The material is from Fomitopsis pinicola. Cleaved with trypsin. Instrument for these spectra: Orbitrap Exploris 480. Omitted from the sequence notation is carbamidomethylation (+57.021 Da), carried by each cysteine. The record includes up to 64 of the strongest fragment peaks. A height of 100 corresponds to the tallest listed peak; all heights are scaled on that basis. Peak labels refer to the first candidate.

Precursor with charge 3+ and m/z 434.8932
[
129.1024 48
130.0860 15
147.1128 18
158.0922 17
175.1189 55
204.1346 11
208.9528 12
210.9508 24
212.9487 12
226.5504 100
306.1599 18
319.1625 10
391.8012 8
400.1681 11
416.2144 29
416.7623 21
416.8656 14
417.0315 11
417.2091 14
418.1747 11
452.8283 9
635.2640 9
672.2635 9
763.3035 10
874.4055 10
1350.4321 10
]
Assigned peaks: 147.1128 [y1 +K], 204.1346 [y2 +G], 319.1625 [y3 +D], 635.2640 [y7], 129.1024 [y1-H2O], 130.0860 [y1-NH3]
Candidates: {"KATKPAAGSGDDGK": 0.90}
Mass error: +0.2 ppm; Intensity explained: 21%; Bond coverage: 4 of 13; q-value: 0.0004; Protein match: Histone H2B (FOMPIDRAFT_1022957, S8FL52); Precursor neutral mass: 1301.658 Da; Residues whose order the peaks leave open: K1-A7, G8-D11